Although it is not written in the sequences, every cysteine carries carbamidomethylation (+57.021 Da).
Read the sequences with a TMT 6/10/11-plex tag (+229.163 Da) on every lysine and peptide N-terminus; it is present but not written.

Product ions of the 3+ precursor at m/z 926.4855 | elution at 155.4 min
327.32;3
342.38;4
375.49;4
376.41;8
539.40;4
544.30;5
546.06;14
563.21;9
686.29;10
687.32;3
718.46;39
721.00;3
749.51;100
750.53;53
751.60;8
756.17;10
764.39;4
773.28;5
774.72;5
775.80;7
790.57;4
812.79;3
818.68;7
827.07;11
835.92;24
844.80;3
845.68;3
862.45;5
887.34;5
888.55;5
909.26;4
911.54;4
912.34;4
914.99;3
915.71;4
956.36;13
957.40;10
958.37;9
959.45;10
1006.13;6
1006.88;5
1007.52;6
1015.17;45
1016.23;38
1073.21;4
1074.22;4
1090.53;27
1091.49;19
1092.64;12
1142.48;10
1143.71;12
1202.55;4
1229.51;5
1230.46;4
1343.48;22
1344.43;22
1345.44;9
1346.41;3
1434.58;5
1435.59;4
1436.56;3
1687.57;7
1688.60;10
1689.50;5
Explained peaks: 539.40: y_2 +YK, 749.51: y_4 +PL, 862.45: y_5 +I, 1090.53: y_7 +PM, 546.06: y_7 2+, 1434.58: y_10 +PSC, 774.72: y_11 2+ +N, 911.54: y_14 2+ +SVS, 544.30: b_2 +WQ, 756.17: b_4 +PD, 956.36: b_6 +SI, 1142.48: b_8 +SV, 1229.51: b_9 +S, 1343.48: b_10 +N, 721.00: b_11 2+ +P, 764.39: b_12 2+ +S, 1687.57: b_13 +C, 1015.17: b_16 2+ +PMI, 959.45: y_15-NH3 2+ or y_15-H2O 2+, 750.53: y_4 M+1, 957.40: b_6 M+1, 1091.49: y_7 M+1, 1230.46: b_9 M+1, 1344.43: b_10 M+1, 1435.59: y_10 M+1
Proposed peptide: WQPDSISVSNPSCPMIPLYK (prob. 99%)
PTMs: only the fixed ones | Formula: C120[13C]8H199N27[15N]2O35S2 | Share of listed intensity explained: 57% | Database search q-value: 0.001 | Protein match: Carboxypeptidase M (Cpm, Q80V42) | Protein positions: 398-417 | Organism: Mus musculus | Precursor neutral mass: 2776.435 Da | Stretches of unproven order: W1-Q2, P3-D4, S5-I6, S7-V8, P14-M15, P17-L18, Y19-K20

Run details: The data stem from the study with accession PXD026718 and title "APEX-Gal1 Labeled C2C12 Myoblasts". The sample was taken from Mus musculus. Experimental condition: strain: C2C12; material: myoblast cells; treatment: APEX-galectin-1 proximity labeling; extract: streptavidin enrichment of biotinylated proteins. Proteins were cut into peptides with trypsin. Instrument = Orbitrap Fusion; fragmentation = CID. Low-resolution MS/MS; allow 0.5 m/z on fragment masses.